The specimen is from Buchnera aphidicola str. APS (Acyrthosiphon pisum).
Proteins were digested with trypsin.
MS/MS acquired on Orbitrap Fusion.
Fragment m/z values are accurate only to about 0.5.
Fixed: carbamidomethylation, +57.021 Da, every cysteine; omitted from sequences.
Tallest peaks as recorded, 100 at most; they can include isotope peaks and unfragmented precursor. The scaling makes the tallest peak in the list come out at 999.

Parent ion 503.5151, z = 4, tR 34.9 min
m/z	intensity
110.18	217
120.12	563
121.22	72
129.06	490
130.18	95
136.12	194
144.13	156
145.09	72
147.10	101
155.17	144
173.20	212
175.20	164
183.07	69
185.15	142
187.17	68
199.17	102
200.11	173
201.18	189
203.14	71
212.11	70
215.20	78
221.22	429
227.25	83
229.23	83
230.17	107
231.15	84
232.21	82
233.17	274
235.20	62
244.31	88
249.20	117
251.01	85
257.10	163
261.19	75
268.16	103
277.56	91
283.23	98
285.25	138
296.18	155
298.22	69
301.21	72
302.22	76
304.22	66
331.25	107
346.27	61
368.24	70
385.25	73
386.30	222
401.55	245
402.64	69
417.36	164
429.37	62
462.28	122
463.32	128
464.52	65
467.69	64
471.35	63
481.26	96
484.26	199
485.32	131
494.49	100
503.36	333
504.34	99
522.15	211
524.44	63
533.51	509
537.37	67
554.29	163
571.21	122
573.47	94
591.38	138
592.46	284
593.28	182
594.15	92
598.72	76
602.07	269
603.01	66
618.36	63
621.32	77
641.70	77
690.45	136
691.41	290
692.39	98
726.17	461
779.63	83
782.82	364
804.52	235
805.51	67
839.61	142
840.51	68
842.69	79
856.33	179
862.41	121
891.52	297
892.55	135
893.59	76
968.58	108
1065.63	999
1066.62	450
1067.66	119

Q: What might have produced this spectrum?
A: AGATFITFHPEATLHIER, high, 99%

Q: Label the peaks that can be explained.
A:
mz,ion
1065.63,y9+
120.12,Imm-F
533.51,y9++
129.06,b2+
726.17,y12++
1066.62,y9+ iso1
782.82,y13++
602.07,y10++
110.18,Imm-H
522.15,y13+++ or b10++
856.33,y14++
200.11,b3+
175.20,y1+
417.36,y3+
554.29,y4+
839.61,y7+
571.21,y14+++
968.58,y8+
283.23,b4-H2O+
301.21,b4+
840.51,y7+ iso1
537.37,y4-NH3+
304.22,y2+

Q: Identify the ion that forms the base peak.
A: The ion at m/z 1065.63 is y9+, corresponding to the last 9 residues (PEATLHIER), charge 1+.

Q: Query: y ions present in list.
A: y1, y2, y3, y4, y7, y8, y9, y10, y12, y13 and y14.